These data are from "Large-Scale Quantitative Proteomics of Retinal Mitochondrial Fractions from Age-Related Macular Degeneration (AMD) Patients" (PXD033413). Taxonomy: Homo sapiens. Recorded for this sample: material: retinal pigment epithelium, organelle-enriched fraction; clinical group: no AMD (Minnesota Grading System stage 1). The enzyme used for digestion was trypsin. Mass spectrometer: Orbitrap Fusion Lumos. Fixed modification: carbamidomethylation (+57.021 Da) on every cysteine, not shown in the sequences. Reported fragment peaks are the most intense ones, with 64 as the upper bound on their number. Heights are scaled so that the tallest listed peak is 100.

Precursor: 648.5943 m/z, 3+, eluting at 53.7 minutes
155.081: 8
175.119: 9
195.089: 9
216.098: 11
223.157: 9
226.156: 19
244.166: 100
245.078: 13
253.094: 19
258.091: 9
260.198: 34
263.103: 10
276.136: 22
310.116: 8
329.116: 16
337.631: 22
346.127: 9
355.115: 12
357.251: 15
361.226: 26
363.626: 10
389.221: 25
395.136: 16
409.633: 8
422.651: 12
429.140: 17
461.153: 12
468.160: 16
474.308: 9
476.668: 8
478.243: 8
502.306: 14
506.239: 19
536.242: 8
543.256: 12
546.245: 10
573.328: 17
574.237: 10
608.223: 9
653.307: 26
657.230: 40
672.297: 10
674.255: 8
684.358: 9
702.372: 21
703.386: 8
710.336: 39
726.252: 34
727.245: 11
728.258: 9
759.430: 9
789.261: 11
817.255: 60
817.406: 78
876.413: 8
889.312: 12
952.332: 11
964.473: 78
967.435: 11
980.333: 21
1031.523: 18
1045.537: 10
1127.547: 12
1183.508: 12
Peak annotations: [(195.09, "HG internal"), (226.16, "y2-18"), (244.17, "y2"), (245.08, "DE internal"), (263.10, "FD internal"), (329.12, "b6(2+)"), (346.13, "DET internal"), (357.25, "y3"), (429.14, "b3"), (461.15, "DETD internal"), (468.16, "b4-18"), (573.33, "y5"), (657.23, "b6"), (684.36, "y6-18"), (702.37, "y6"), (728.26, "b12-17(2+)"), (789.26, "a7"), (817.26, "b7"), (817.41, "y7"), (952.33, "a8"), (964.47, "y8"), (980.33, "b8"), (1127.55, "y9")]
First choice: CMHGGNCYFDETDLPK
Certainty: 0.99
Precursor error: -1.9 ppm | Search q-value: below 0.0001 | Protein: Low-density lipoprotein receptor-related protein 2 (LRP2, P98164) | Position in protein: 4383-4398 | Residues the ladder does not order: C1-H3, G4-N6, T12-D13, P15-K16